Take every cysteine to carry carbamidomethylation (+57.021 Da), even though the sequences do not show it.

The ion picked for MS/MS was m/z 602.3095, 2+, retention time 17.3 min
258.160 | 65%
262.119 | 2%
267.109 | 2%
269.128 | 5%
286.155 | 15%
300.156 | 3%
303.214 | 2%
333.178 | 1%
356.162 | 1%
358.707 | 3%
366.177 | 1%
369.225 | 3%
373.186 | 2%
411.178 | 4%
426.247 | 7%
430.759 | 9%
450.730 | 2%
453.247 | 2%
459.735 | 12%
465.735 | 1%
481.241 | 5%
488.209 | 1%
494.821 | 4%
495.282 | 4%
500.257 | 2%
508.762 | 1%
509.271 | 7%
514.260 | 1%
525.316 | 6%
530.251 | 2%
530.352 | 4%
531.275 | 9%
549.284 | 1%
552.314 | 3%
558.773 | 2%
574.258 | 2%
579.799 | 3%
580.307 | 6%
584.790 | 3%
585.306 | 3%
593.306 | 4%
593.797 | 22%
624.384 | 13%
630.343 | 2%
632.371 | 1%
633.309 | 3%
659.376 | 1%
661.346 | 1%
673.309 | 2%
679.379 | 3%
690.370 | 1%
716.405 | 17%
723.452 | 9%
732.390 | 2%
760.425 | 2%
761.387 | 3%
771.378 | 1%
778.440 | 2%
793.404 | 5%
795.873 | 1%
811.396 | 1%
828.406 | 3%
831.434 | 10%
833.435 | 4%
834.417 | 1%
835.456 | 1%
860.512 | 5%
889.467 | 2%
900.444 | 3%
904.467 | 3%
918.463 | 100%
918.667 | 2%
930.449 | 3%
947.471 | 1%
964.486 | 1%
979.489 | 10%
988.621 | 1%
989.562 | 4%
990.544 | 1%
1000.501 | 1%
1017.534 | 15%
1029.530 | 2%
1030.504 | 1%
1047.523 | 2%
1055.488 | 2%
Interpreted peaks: [(303.21, "y2"), (659.38, "y5"), (716.41, "y6"), (358.71, "y6 2+"), (831.43, "y7"), (918.46, "y8"), (459.74, "y8 2+"), (1017.53, "y9"), (509.27, "y9 2+"), (286.16, "b2"), (373.19, "b3"), (488.21, "b4"), (900.44, "y8-H2O"), (450.73, "y8-H2O 2+"), (1000.50, "y9-NH3"), (258.16, "a2"), (593.31, "prec-H2O 2+"), (593.80, "prec-NH3 2+")]
What it could be:
1) WVSDGENLKR	very high
Mods: none
Elemental formula: C52H82N16O17
Precursor error: +0.1 ppm
Bond coverage: 6 of 9
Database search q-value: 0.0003
From protein: MYXO-CTERM domain-containing protein (MXAN_5453, Q1D177)
Protein positions: 414-423
Observed mass: 1202.604 Da
Termini: one end was not made by the enzyme
Stretches of unproven order: E6-L8, K9-R10

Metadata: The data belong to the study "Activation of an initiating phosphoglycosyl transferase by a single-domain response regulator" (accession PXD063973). Sample organism: Myxococcus xanthus DK 1622. Recorded for this sample: strain: DK1622 background; material: cells. Digestion: trypsin. Spectra from Orbitrap Exploris 480, fragmentation method HCD.